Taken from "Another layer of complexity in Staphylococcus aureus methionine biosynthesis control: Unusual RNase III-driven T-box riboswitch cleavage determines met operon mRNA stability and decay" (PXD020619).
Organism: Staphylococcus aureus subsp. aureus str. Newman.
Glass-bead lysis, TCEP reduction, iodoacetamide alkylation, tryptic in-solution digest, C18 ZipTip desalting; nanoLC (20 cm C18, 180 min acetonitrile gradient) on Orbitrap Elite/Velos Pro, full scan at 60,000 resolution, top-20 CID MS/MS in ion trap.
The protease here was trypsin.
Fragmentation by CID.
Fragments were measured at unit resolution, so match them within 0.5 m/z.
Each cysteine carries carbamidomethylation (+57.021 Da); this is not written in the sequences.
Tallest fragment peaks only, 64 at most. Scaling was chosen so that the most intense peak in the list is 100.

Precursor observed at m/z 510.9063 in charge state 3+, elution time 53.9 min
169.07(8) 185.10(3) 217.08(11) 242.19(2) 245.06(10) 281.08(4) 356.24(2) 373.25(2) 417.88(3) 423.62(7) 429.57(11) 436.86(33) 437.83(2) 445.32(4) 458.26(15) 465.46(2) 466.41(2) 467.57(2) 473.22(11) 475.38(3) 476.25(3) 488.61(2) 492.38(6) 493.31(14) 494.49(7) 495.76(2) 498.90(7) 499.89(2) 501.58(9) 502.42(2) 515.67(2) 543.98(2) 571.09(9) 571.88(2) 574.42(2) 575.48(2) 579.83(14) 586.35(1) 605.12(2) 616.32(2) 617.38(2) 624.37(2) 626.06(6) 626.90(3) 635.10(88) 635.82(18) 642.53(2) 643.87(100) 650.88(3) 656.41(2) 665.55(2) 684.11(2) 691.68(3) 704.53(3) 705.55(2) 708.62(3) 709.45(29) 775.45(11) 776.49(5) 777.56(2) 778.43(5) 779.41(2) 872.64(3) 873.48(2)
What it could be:
1. LMQQDGFHEPYR(+10): 0.99
Monoisotopic mass: 1529.6961 Da; Precursor mass error: +0.7 ppm; Share of listed intensity explained: 58%; Cleavages seen: 6 of 11; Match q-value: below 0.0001; Species: Staphylococcus aureus; Observed mass: 1529.697 Da; Order taken from the database: Q4-D5, G6-E9, P10-Y11
Peak labels: {"185.10": "y1", "445.32": "y3", "458.26": "y7++", "579.83": "y9++", "643.87": "y10++", "709.45": "y11++", "245.06": "b2", "373.25": "b3", "571.09": "y9-H2O++", "635.10": "y10-H2O++", "217.08": "a2", "429.57": "y6++ or y10+++", "473.22": "a4 or y11+++"}